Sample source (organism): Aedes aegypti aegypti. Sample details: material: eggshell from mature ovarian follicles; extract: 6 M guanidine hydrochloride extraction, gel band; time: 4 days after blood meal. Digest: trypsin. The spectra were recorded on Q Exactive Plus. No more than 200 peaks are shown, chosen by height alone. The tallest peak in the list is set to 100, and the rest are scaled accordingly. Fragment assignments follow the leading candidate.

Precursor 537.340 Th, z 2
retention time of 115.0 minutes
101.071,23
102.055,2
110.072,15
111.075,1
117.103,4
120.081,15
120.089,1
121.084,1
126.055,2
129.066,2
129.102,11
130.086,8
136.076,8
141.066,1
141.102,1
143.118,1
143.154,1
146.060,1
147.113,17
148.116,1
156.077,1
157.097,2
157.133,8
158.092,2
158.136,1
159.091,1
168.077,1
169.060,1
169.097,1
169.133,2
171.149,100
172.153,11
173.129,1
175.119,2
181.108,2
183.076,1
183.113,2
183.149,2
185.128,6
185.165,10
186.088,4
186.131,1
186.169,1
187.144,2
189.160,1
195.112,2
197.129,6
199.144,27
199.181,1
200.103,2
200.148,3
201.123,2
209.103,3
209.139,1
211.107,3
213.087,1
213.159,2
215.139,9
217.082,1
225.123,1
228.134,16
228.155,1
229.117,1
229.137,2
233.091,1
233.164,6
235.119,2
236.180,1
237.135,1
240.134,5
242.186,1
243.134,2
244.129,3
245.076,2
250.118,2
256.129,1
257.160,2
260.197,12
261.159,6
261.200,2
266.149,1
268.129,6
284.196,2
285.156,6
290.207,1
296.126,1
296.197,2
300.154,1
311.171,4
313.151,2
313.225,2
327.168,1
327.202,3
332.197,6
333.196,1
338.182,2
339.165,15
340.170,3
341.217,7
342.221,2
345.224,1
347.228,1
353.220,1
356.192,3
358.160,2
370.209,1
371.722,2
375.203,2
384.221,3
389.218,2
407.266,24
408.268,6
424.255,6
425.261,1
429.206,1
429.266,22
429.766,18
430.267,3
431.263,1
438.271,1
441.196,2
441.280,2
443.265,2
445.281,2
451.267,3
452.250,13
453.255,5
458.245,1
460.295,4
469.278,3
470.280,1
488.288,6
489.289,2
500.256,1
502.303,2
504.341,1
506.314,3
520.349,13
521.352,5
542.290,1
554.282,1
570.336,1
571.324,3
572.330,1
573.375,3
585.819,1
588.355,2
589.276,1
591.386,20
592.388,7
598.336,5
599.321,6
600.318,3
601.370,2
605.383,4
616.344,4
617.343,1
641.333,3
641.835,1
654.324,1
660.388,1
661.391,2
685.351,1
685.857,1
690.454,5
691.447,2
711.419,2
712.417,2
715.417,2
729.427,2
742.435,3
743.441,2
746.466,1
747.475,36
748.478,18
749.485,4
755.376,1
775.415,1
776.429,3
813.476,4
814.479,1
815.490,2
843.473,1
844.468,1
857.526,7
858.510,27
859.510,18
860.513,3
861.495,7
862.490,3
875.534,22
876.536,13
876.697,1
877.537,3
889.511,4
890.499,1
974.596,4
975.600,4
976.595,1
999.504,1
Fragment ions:
147.11  y_1
260.20  y_2
407.27  y_3
520.35  y_4
591.39  y_5
296.20  y_5^2+
690.45  y_6
747.48  y_7
875.53  y_8
438.27  y_8^2+
974.60  y_9
199.14  b_2
327.20  b_3
384.22  b_4
129.10  y_1-H2O
130.09  y_1-NH3
242.19  y_2-H2O
858.51  y_8-NH3
171.15  a_2
157.10  int. GV
157.13  int. AL-CO
158.09  int. QG-CO
185.13  int. AL
186.09  int. QG
228.13  int. VQ
233.16  int. LF-CO
261.16  int. LF
284.20  int. VAL
285.16  int. VQG
332.20  int. ALF
341.22  int. GVAL
356.19  int. QGVA
431.26  int. VALF
445.28  int. ALFL
101.07  immonium Q
120.08  immonium F
121.08  immonium F isotope
148.12  y_1 isotope
158.14  int. AL-CO isotope
172.15  a_2 isotope
186.13  int. AL isotope
200.15  b_2 isotope
229.14  int. VQ isotope
261.20  y_2 isotope
342.22  int. GVAL isotope
408.27  y_3 isotope
521.35  y_4 isotope
592.39  y_5 isotope
748.48  y_7 isotope
749.49  y_7 2nd isotope
859.51  y_8-NH3 isotope
860.51  y_8-NH3 2nd isotope
876.54  y_8 isotope
877.54  y_8 2nd isotope
975.60  y_9 isotope
976.60  y_9 2nd isotope
ID: VVQGVALFLK, confident
Modified residues: none
Formula: C52H88N12O12
Calculated mass: 1072.6645 Da
Explained intensity: 60%
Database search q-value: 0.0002
Observed mass: 1072.665 Da
Residues the ladder does not order: none